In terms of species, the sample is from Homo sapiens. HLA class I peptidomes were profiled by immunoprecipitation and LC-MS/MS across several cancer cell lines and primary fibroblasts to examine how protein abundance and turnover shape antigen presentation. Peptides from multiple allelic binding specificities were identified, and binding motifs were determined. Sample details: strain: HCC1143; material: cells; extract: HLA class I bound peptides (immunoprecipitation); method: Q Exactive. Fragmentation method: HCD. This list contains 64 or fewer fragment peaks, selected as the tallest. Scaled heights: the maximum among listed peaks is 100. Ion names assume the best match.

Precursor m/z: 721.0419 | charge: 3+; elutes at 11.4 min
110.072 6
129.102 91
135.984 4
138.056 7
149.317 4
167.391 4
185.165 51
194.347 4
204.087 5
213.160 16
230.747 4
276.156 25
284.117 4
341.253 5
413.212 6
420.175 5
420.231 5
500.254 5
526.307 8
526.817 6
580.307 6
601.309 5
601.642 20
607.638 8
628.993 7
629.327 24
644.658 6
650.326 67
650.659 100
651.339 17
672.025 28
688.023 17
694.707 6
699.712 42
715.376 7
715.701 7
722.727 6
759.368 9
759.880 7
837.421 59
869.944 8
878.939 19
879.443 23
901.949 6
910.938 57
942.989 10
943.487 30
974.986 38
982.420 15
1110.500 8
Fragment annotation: 276.156 -> y2+; 413.212 -> y3+; 982.420 -> y8+; 759.368 -> y13++; 837.421 -> y15++; 910.938 -> y16++; 974.986 -> y17++; 650.326 -> y17+++; 688.023 -> y18+++; 213.160 -> b2+; 341.253 -> b3+; 526.307 -> b10++; 943.487 -> b17++; 878.939 -> y16-CH4SO++; 942.989 -> y17-CH4SO++; 185.165 -> a2+; 699.712 -> p-CH4SO+++; 110.072 -> immonium H; 650.659 -> y17+++ iso1; 879.443 -> y16-CH4SO++ iso1
Top hit: VIKM[+15.9949]GVAAHKKSHEESHKE
Estimated confidence: very high, 99%
PTMs: oxidation on M4; Monoisotopic mass: 2160.1110 Da; Error: -3.3 ppm; Explained intensity: 65%; Bonds covered: 9 of 18; Order not shown by the fragments: G5-V6, A7-K10, S12-S16, K18-E19